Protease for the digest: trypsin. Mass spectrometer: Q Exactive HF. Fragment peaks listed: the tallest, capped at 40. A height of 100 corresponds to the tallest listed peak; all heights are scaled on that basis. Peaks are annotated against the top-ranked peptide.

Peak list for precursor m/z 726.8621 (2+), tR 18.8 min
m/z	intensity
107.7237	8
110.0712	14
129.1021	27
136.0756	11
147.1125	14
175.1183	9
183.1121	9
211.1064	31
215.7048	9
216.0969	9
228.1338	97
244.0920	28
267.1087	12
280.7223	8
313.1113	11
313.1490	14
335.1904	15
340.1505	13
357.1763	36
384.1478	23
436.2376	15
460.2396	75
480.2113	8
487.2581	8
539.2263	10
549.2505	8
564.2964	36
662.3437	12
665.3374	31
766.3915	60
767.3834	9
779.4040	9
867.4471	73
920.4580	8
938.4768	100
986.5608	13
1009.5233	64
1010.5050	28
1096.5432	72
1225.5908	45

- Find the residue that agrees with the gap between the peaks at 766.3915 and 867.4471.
  The interval measures 101.0556 and matches threonine (T), residue mass 101.0477.

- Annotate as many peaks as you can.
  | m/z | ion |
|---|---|
| 147.1125 | y1 +K |
| 335.1904 | y3 +TS |
| 436.2376 | y4 +T |
| 564.2964 | y6 +GA |
| 665.3374 | y7 +T |
| 766.3915 | y8 +T |
| 867.4471 | y9 +T |
| 938.4768 | y10 +A |
| 1009.5233 | y11 +A |
| 1096.5432 | y12 +S |
| 1225.5908 | y13 +E |
| 228.1338 | b2 +LN |
| 357.1763 | b3 +E |
| 129.1021 | y1-18 |
| 920.4580 | y10-18 |
| 211.1064 | b2-17 |
| 340.1505 | b3-17 |
| 216.0969 | internal-NE-28 |
| 244.0920 | internal-NE |

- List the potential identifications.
  * LNESAATTTGATTSK - near certain